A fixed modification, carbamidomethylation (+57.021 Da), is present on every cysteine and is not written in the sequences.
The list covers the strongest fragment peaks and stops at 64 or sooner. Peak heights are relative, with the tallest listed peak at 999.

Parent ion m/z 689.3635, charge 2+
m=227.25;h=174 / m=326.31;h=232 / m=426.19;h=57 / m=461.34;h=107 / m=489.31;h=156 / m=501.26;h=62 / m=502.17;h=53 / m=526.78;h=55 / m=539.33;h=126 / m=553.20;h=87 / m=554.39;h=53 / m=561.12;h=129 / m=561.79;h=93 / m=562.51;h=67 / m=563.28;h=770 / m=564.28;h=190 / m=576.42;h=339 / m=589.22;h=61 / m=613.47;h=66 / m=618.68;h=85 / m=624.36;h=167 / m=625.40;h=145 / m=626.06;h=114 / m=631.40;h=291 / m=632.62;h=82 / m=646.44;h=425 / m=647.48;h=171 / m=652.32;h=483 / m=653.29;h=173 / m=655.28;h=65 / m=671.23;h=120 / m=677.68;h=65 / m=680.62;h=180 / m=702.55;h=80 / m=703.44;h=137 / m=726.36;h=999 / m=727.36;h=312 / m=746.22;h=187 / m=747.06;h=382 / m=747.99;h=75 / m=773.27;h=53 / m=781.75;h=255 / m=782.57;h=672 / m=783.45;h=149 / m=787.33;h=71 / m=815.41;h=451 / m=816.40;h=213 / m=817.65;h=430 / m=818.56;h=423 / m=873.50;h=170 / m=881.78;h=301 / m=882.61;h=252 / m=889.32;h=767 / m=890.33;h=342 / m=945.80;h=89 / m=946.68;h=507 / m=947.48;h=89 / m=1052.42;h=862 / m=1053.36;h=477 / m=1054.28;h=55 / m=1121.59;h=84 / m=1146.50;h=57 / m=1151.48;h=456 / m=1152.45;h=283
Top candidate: LLVYYYPYAGR
Certainty: 99%
Other contenders: n/a
Modified residues: none
Calculated mass: 1376.7129 Da
Mass error: -0.3 ppm
Bonds covered: 6 of 10
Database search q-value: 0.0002
Protein match: Uncharacterized protein (KP509_22G046700, A0A8T2S7F2)
Position in protein: 77-87
Taxon: Ceratopteris richardii
Order taken from the database: P7-A9, G10-R11
Peak identities: 726.36 y6; 1052.42 y8; 563.28 y5; 889.32 y7; 652.32 b5; 1053.36 y8 isotope; 1151.48 y9; 815.41 b6; 890.33 y7 isotope; 576.42 y9++; 727.36 y6 isotope; 1152.45 y9 isotope; 326.31 b3; 816.40 b6 isotope; 564.28 y5 isotope; 680.62 parent-H2O++; 227.25 b2; 653.29 b5 isotope; 489.31 b4; 461.34 a4; 787.33 a6; 1146.50 b9; 526.78 y8++

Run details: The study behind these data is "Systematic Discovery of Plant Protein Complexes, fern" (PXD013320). The sample was taken from Ceratopteris richardii. Recorded for this sample: run type: fraction series; material: frond extract; extract: native extract, size exclusion chromatography. Digest: trypsin. Instrument of acquisition: Orbitrap Fusion. MS2 resolution: low (0.5 m/z tolerance).